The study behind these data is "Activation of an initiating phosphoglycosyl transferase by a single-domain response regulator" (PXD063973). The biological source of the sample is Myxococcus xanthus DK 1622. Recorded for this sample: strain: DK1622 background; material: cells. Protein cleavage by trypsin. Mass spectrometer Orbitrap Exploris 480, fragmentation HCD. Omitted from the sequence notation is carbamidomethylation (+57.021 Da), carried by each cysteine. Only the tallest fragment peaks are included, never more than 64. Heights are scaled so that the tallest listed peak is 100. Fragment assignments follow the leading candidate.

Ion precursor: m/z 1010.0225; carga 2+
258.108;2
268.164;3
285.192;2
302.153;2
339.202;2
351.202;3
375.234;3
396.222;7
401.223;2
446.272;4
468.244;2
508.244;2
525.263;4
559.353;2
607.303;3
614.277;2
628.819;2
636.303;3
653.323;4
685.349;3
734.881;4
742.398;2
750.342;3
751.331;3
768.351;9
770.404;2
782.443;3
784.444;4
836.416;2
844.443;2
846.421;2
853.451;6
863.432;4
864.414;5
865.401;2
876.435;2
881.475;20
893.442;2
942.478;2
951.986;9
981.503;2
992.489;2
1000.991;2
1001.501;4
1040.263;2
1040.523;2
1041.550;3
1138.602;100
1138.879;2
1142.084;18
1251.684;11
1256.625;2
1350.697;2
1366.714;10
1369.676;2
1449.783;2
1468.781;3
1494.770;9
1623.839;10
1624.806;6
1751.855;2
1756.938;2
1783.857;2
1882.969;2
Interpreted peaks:
258.108  internal QE
268.164  b3
339.202  internal PLQ
375.234  y3
396.222  b4
446.272  y4
468.244  internal PLQE
508.244  b5-NH3
525.263  b5
559.353  y5
636.303  b6-NH3
653.323  b6
750.342  b7-H2O
751.331  b7-NH3
768.351  b7
863.432  b8-H2O
864.414  b8-NH3
876.435  y15²⁺
981.503  y17²⁺
1001.501  parent-NH3²⁺
1041.550  y9
1138.602  y10
1251.684  y11
1366.714  y12
1494.770  y13
1751.855  y15
Possible peptides:
* GPLQEQDIPCPPQLASLR | 0.99
Cleavages seen: 11 of 17
Precursor neutral mass: 2018.030 Da
Order not shown by the fragments: P2-L3, C10-Q13, S16-R18